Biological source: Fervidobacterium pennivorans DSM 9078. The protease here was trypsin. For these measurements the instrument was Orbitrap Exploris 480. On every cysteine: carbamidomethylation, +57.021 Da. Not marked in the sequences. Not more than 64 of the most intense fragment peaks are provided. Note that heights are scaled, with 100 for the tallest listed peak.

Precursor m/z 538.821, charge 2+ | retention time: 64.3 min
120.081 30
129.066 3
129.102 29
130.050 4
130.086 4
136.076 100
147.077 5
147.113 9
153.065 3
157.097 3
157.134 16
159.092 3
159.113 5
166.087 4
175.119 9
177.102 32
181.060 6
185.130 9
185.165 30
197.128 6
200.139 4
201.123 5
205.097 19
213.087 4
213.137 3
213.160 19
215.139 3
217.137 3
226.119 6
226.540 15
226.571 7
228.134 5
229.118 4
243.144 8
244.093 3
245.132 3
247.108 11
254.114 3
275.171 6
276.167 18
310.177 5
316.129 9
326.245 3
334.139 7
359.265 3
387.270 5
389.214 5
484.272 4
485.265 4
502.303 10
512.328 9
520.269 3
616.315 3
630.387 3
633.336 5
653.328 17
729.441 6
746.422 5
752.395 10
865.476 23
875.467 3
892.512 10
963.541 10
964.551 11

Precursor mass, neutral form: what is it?
1075.627 Da, the result of (m/z minus 1.00728) times 2.

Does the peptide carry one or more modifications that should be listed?
No reportable modification.

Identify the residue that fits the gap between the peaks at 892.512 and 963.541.
Difference 71.029, in line with alanine (A) (residue mass 71.037).

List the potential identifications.
IAYEQLLVK [0.99]

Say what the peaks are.
| m/z | ion |
|---|---|
| 136.076 | imm. Y |
| 129.102 | y1-H2O |
| 157.134 | a2 |
| 892.512 | y7 |
| 963.541 | y8 |
| 147.113 | y1 |
| 185.130 | b2 |
| 729.441 | y6 |
| 130.086 | y1-NH3 |
| 359.265 | y3 |
Probable second peptide in the scan: IVLVYVDTR (2+), giving y1 175.119, b2 213.160, y2 276.167, b3 326.245, y5 653.328, y6 752.395, y7 865.476, y8 964.551